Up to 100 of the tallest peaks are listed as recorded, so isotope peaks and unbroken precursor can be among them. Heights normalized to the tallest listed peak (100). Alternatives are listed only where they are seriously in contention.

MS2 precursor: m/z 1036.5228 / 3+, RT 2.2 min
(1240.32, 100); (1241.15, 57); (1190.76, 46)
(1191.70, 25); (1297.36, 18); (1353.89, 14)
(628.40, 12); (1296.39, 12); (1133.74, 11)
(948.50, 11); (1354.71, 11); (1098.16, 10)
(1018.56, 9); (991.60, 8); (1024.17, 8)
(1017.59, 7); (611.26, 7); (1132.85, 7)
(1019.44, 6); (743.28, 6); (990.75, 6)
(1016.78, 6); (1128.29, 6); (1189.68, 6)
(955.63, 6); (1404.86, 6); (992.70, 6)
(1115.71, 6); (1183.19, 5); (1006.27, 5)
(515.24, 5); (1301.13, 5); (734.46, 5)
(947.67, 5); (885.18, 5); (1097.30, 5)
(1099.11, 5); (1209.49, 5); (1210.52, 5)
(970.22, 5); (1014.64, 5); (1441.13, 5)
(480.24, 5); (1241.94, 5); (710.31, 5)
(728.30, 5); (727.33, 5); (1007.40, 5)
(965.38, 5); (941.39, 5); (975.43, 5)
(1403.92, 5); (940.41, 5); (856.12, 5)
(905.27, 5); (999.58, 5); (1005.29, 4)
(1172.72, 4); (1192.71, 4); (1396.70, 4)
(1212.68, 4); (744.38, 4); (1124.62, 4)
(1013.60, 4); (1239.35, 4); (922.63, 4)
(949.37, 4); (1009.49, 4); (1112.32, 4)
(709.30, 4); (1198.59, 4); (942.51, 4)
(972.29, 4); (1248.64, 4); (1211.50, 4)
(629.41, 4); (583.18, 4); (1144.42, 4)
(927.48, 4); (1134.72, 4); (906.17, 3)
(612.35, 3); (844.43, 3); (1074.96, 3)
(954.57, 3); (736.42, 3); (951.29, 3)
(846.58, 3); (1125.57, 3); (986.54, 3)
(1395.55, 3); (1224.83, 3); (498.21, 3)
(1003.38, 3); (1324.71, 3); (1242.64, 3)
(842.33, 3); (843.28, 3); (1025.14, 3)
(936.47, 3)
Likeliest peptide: LDATNIVDADVAVITSIALDHTDWLGPDR isolated at M+1
Match probability: 75%
Close rivals: LDATN(+0.98)IVDADVAVITSIALDHTDWLGPDR 15%
Measured neutral mass: 3106.547 Da (M+1 peak)
What each peak is for the first candidate: 743.28 is y_6, 1395.55 is y_12, 1190.76 is y_22++, 1240.32 is y_23++, 1296.39 is y_24++, 1353.89 is y_25++, 515.24 is b_5, 628.40 is b_6, 727.33 is b_7, 842.33 is b_8, 1198.59 is b_12, 948.50 is b_19++, 629.41 is b_6 isotope

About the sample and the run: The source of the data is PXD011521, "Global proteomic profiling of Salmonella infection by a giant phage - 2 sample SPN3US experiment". The proteins underwent trypsin digestion. Spectra from LTQ Orbitrap Velos. Expect fragment mass errors of up to 0.5 m/z.